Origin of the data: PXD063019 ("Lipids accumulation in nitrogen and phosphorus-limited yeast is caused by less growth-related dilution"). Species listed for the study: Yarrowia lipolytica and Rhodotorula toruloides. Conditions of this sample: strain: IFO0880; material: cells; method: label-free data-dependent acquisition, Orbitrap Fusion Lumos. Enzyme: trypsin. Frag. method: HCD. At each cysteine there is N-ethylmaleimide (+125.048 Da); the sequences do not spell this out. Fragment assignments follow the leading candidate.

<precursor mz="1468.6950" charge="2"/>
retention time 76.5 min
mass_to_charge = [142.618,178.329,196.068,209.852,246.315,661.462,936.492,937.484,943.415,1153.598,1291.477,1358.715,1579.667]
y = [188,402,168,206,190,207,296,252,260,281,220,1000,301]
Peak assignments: 936.49 is y8, 943.42 is b9, 1358.72 is y12
Best hit: AWDGSDPTLYQSEQPPVEPIDISTYK
Probability correct: 60%
Lower-ranked matches: -
Neutral mass: 2935.375 Da